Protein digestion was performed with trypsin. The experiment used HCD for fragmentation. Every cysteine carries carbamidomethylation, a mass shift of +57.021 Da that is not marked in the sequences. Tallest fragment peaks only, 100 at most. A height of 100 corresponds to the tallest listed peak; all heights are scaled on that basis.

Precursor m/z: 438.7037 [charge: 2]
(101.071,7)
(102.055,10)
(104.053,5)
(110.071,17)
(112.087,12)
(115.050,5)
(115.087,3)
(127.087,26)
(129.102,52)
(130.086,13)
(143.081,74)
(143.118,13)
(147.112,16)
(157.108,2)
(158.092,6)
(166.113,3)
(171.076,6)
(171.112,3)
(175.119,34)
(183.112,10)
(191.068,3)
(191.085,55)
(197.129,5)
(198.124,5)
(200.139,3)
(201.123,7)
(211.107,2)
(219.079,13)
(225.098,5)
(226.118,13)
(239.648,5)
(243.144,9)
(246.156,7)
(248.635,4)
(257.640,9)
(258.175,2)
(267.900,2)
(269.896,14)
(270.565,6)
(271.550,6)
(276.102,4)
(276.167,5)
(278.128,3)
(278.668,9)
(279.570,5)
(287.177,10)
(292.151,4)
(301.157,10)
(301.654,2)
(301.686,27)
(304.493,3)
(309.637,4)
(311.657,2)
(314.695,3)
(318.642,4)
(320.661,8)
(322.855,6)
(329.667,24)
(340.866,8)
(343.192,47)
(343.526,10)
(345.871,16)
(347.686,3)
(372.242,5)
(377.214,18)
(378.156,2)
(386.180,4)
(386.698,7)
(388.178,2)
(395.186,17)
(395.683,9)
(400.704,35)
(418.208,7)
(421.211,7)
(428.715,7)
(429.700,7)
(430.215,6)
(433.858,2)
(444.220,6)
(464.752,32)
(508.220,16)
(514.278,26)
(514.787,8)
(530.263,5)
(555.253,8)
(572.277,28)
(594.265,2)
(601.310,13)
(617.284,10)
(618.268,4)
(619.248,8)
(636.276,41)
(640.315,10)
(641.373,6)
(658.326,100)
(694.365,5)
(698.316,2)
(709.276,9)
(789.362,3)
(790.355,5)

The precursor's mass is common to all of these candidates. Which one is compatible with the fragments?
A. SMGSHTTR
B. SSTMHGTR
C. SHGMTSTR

A, namely SMGSHTTR.

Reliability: firm, 99%
Ion assignments:
* 104.05 = imm M
* 110.07 = imm H
* 112.09 = imm R-NH3
* 157.11 = y1-H2O
* 158.09 = y1-NH3
* 175.12 = y1
* 191.09 = a2
* 219.08 = b2
* 248.64 = y4-H2O++
* 257.64 = y4++
* 276.10 = b3
* 276.17 = y2
* 292.15 = y5-H2O++
* 301.16 = y5++
* 320.66 = y6-H2O++
* 329.67 = y6++
* 377.21 = y3
* 386.18 = y7-H2O++
* 395.19 = y7++
* 429.70 = precursor-H2O++
* 514.28 = y4
* 601.31 = y5
* 640.32 = y6-H2O
* 658.33 = y6
* 789.36 = y7